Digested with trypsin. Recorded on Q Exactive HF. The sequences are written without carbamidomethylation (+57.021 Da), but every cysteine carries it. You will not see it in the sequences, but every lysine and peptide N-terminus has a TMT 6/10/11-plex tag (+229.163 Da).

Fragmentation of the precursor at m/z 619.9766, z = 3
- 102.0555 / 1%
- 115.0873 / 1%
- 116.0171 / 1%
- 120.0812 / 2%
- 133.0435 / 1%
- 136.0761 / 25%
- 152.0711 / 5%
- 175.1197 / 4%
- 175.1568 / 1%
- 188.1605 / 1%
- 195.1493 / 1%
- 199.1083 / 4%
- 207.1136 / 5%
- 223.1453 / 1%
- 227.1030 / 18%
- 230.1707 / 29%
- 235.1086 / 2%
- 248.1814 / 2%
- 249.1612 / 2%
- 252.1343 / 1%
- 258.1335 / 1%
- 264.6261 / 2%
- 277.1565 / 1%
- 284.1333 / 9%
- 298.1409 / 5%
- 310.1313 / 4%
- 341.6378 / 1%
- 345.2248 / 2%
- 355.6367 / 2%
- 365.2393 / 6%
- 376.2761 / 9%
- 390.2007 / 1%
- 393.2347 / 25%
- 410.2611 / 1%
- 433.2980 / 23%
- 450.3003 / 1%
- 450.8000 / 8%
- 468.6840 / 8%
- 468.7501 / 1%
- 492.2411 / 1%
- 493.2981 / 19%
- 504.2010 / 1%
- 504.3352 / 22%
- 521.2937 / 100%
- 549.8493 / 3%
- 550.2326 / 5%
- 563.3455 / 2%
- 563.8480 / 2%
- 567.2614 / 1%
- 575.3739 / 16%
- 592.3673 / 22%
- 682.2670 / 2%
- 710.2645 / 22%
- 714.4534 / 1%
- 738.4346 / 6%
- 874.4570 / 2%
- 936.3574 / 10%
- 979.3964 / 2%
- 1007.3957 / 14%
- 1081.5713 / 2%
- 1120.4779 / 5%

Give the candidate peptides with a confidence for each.
CCCPEALYAAGK (confidence 99%)

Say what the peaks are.
102.06 [immonium E] | 133.04 [immonium C(cam)] | 136.08 [immonium Y] | 230.17 [intact tag] | 298.14 [internal PEA] | 376.28 [y1] | 390.20 [b1] | 433.30 [y2] | 504.34 [y3] | 550.23 [b2] | 575.37 [y4] | 682.27 [a3] | 710.26 [b3] | 738.43 [y5] | 936.36 [b5] | 979.40 [a6] | 1007.40 [b6] | 1120.48 [b7]

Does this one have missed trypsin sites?
No missed cleavages.